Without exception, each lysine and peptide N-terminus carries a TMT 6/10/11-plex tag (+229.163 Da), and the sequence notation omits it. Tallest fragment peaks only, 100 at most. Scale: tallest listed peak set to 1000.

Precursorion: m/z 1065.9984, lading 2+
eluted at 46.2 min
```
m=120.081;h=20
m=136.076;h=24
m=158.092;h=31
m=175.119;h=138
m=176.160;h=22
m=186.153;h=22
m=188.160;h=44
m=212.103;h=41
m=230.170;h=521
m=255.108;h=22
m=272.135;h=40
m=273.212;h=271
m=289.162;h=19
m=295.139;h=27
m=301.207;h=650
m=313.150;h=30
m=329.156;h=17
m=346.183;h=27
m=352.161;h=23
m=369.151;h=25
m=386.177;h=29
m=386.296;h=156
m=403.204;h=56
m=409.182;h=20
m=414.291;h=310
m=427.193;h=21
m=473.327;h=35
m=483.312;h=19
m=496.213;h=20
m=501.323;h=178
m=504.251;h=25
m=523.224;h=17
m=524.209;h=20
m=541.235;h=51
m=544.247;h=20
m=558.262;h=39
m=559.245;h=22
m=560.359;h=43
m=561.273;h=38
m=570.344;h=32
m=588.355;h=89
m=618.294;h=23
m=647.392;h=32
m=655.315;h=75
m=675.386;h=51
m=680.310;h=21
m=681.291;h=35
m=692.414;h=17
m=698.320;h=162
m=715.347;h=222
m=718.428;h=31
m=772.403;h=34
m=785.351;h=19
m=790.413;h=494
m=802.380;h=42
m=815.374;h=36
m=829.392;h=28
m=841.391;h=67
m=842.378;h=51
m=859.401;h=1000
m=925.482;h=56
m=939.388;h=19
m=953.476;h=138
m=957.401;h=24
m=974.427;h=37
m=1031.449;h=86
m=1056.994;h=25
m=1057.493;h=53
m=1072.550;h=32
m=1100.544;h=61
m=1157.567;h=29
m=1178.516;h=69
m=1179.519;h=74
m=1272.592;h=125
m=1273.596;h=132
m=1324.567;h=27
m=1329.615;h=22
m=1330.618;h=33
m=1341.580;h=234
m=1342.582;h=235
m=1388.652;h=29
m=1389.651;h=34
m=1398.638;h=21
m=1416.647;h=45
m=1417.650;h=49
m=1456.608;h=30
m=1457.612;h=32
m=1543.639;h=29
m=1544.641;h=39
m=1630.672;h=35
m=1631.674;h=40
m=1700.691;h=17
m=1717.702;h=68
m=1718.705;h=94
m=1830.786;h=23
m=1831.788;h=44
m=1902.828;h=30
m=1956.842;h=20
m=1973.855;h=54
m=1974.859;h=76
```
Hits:
- AISSSDYFGDGSPGGTGGNR (99%)
Mods: only the fixed ones
Chemical formula: C86[13C]4H136N25[15N]O34
Precursor error: +0.3 ppm
Share of listed intensity explained: 89%
Bonds covered: 19 of 19
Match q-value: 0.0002
Residues the ladder does not order: none
Fragment matches:
  859.401 y10
  301.207 b1
  230.170 cleaved tag
  790.413 b6
  414.291 b2
  273.212 a1
  1342.582 y14 isotope
  1341.580 y14
  715.347 y8
  501.323 b3
  698.320 y8-NH3
  386.296 a2
  175.119 y1
  953.476 b7
  1273.596 b10 isotope
  1272.592 b10
  1718.705 y18 isotope
  588.355 b4
  1031.449 y12
  1179.519 y13 isotope
  1178.516 y13
  1717.702 y18
  841.391 y10-H2O
  1100.544 b8
  403.204 y4
  925.482 a7
  1057.493 p-NH3²⁺
  842.378 y10-NH3
  675.386 b5
  1417.650 b12 isotope
  1416.647 b12
  1831.788 y19 isotope
  560.359 a4
  802.380 y9
  212.103 internal-PGG
  272.135 y2-NH3
  1631.674 y17 isotope
  1544.641 y16 isotope
  561.273 y6
  974.427 y11
  1630.672 y17
  473.327 a3
  772.403 b6-H2O
  1389.651 a12 isotope
  1330.618 b11 isotope
  570.344 b4-H2O
  1457.612 y15 isotope
  647.392 a5
  1072.550 a8
  158.092 y1-NH3
  313.150 internal-PGGT
  1456.608 y15
  1388.652 a12
  1543.639 y16
  386.177 y4-NH3
  1157.567 b9
  346.183 y3
  504.251 y5
  1056.994 p-H2O²⁺
  957.401 y11-NH3
  136.076 imm(Y)
  618.294 y7
  1830.786 y19
  1329.615 b11
  427.193 internal-PGGTGG
  1398.638 b12-H2O
  544.247 y6-NH3
  120.081 imm(F)
  785.351 y9-NH3
  483.312 b3-H2O
  289.162 y2
  329.156 y3-NH3
  1700.691 y18-NH3

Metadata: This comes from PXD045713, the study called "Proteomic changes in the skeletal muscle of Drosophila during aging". The sample comes from Drosophila melanogaster. The sample: run type: fraction series; strain: w1118; material: thorax (skeletal muscle), male; mixed conditions: age 1 week and 8 weeks; fraction: 13. Proteins were subjected to digestion with trypsin. Instrument: Orbitrap Fusion, HCD.